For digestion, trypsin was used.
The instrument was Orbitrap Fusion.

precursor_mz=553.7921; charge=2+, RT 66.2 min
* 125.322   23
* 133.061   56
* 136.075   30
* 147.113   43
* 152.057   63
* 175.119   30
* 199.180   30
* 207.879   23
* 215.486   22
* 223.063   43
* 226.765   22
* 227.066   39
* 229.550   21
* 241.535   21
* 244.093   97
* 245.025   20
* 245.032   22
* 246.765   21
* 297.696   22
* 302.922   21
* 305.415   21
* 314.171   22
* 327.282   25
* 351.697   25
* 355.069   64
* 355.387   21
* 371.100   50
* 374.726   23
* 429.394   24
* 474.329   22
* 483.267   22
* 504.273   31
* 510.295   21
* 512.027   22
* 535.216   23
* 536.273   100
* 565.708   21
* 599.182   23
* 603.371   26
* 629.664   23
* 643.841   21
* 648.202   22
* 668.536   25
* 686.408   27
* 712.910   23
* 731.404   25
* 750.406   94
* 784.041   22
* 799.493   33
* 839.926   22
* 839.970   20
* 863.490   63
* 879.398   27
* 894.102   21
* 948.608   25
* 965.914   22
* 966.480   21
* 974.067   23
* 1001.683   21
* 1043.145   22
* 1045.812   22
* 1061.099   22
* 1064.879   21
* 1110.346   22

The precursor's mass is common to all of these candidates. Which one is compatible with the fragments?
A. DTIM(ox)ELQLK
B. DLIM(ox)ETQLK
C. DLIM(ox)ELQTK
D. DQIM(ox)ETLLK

It is D, DQIM(ox)ETLLK. Match counts for b and y ions: 1 for A, 1 for B, 1 for C and 6 for D.

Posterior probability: 0.99
Fragment annotation:
| m/z | ion |
|---|---|
| 147.113 | y1 |
| 227.066 | b2-NH3 |
| 244.093 | b2 |
| 474.329 | y4 |
| 603.371 | y5 |
| 686.408 | y6-CH4SO |
| 750.406 | y6 |
| 799.493 | y7-CH4SO |
| 863.490 | y7 |